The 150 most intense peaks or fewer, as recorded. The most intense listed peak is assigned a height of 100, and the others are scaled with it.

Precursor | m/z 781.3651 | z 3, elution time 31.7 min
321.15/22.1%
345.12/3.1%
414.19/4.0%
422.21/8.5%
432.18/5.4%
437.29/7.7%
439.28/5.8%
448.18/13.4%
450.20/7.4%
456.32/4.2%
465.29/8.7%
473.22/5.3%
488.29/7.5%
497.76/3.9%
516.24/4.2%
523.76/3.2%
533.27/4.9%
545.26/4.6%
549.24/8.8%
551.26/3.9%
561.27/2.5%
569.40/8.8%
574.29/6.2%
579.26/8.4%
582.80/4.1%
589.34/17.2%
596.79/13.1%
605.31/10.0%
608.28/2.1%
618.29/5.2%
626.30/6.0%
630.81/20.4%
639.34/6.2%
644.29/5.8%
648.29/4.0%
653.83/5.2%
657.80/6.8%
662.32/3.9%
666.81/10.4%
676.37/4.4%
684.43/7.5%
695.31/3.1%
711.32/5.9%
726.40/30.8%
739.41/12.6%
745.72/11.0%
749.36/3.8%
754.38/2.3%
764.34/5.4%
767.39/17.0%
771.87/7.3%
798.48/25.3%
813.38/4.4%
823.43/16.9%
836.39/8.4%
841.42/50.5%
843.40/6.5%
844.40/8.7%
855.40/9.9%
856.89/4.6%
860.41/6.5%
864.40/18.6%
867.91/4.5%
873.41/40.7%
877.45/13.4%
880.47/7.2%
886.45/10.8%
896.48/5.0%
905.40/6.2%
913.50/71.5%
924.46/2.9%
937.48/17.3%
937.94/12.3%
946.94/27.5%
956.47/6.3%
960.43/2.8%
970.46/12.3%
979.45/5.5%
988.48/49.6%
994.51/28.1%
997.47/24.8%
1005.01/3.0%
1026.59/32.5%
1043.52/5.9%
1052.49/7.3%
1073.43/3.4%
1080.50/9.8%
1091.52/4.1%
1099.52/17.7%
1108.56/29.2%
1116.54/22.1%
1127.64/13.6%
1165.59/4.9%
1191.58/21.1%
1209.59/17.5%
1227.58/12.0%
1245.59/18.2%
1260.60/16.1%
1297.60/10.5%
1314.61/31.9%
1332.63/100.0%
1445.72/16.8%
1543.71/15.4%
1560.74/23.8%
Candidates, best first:
- GAGYTFGQDISEQFN[Deamidated]HTNNLK (99%)
PTMs: deamidation on N15 | Elemental formula: C102H148N28O36 | Monoisotopic mass: 2341.0611 Da | Precursor mass error: +5.3 ppm | Matched intensity: 46% | Cleavages seen: 13 of 20 | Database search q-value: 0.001 | Measured neutral mass: 2341.073 Da
Labelled peaks: 422.21 is a(5), 432.18 is b(5)-H2O, 448.18 is int. FGQD, 450.20 is b(5), 488.29 is y(4), 579.26 is b(6)-H2O, 589.34 is y(5), 657.80 is y(11)-H2O 2+, 666.81 is y(11) 2+, 726.40 is y(6), 764.34 is b(8)-H2O, 771.87 is y(13)-H2O 2+, 836.39 is y(14)-NH3 2+, 841.42 is y(7), 864.40 is y(15)-H2O 2+, 873.41 is y(15) 2+, 937.94 is y(16)-H2O 2+, 946.94 is y(16) 2+, 988.48 is y(8), 997.47 is y(17) 2+, 1099.52 is y(9)-NH3, 1116.54 is y(9), 1227.58 is y(10)-H2O, 1245.59 is y(10), 1314.61 is y(11)-H2O, 1332.63 is y(11), 1445.72 is y(12), 1543.71 is y(13)-NH3, 1560.74 is y(13)

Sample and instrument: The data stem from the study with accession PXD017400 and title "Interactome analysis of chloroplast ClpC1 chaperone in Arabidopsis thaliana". Sampled organism(s): Arabidopsis thaliana. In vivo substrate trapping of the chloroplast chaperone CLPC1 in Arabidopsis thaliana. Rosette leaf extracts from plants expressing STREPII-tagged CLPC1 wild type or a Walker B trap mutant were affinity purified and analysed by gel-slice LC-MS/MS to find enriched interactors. The sample: material: rosette leaf, StrepTactin affinity eluate. Proteins were cut into peptides with trypsin. The instrument was Q Exactive.